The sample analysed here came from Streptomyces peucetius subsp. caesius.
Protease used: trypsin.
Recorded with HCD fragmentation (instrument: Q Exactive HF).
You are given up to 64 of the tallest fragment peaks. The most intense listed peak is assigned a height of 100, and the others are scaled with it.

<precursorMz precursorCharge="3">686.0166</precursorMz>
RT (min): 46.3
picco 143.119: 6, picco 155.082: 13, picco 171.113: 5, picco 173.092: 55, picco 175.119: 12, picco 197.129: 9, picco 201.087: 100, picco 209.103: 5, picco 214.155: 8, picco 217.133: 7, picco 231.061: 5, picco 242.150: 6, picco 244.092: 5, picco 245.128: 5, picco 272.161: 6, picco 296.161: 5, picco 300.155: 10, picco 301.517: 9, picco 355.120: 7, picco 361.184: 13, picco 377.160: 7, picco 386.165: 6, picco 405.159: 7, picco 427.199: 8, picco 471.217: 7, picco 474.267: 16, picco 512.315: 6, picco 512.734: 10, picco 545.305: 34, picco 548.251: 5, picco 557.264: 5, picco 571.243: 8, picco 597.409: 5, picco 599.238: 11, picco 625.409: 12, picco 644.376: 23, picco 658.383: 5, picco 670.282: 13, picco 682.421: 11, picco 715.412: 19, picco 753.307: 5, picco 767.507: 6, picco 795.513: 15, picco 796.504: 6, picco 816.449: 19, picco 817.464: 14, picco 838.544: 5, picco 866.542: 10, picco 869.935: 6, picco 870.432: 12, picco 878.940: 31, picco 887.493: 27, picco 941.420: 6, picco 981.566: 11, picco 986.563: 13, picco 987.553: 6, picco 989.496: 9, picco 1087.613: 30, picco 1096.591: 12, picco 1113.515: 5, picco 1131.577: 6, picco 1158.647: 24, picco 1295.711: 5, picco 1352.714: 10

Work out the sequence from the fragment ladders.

Precursor m/z 686.0166 at 3+ works out to 2055.028 Da neutral mass.

y-ion ladder, read starting at the C-terminus, from H2O plus a proton (19.018):
y1 175.119: +156.101 = R
y 361.184: +186.065 = a gap that could be W, or A + D, or E + G
y 474.267: +113.083 = L/I
y 545.305: +71.038 = A
y 644.376: +99.071 = V
y 715.412: +71.036 = A
y 816.449: +101.037 = T
y 887.493: +71.044 = A
y 986.563: +99.070 = V
y 1087.613: +101.050 = T
y 1158.647: +71.034 = A
y 1295.711: +137.064 = H
y 1352.714: +57.003 = G
Difference between MH+ and the last y ion: 703.32 = a stretch that the mass alone does not identify

b ions, from the N-terminus, starting at a proton (1.007):
b2 201.087: +200.080 = a gap that could be A + E
b3 300.155: +99.068 = V

Given the precursor mass, the b ion at 300.155 and the y ion at 1352.714 break bonds that are 404.17 apart: a stretch that the mass alone does not identify

These singly charged ions give only part of the sequence: <200.080>V<404.17>GHATVATAVAL<186.065>R. L is written for L/I.

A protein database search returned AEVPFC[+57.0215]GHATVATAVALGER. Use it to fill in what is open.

AE weighs 200.080, for the gap of 200.080.
PFC[+57.0215] weighs 404.152, for the gap of 404.17.
GE weighs 186.064, for the gap of 186.065.
Total: 2055.021 Da calculated, 2055.028 Da from the precursor.

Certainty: 99%
Explained peaks: 201.087 b(2), 173.092 a(2), 545.305 y(5), 878.940 y(17)^2, 1087.613 y(11), 887.493 y(9), 1158.647 y(12), 644.376 y(6), 816.449 y(8), 715.412 y(7), 474.267 y(4), 361.184 y(3), 986.563 y(10), 870.432 y(17)-NH3^2, 175.119 y(1), 599.238 internal-PFC[+57.0215]GH, 1352.714 y(14), 300.155 b(3), 197.129 internal-VP, 405.159 internal-PFC[+57.0215], 217.133 internal-PF-CO, 355.120 internal-C[+57.0215]GH, 272.161 a(3), 869.935 y(17)-H2O^2, 242.150 internal-AVA, 143.119 internal-VA-CO, 1295.711 y(13), 171.113 internal-VA, 245.128 internal-PF, 209.103 internal-HA
Probable second peptide in the scan: IRELLGLADDQGA/2 at m/z 685.87, with 682.421 b(6), 795.513 b(7), 866.542 b(8), 981.566 b(9)